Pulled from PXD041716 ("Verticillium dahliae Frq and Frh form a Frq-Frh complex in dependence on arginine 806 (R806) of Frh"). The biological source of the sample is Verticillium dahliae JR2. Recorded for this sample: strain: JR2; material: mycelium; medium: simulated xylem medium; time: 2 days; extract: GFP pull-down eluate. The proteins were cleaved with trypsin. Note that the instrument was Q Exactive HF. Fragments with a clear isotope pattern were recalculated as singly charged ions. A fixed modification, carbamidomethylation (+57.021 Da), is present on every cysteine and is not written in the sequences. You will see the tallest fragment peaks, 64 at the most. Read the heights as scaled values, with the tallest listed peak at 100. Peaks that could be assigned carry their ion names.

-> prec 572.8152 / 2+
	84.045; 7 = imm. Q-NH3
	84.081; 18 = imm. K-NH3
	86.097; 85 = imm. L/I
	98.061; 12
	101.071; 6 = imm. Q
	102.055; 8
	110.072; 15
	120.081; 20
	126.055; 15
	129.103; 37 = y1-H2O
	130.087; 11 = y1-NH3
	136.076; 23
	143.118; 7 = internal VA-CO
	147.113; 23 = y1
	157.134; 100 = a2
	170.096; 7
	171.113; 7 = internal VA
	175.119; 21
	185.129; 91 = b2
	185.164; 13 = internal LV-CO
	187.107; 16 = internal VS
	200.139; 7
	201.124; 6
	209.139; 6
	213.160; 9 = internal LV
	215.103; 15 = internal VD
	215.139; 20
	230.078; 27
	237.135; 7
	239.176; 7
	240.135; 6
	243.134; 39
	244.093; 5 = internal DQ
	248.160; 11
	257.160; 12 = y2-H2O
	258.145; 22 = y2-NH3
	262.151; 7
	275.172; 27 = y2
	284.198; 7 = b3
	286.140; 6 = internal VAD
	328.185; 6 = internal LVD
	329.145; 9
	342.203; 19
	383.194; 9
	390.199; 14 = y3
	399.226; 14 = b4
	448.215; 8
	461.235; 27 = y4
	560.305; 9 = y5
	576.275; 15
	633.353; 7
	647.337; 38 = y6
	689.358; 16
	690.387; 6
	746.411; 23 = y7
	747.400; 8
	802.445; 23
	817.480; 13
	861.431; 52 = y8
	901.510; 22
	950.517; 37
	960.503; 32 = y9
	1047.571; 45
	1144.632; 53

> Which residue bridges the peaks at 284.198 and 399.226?
The difference is 115.028, which corresponds to aspartate (D), residue mass 115.027.

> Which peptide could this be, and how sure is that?
ALVDVSVADQK
Conf.: 0.99
Other candidates: none close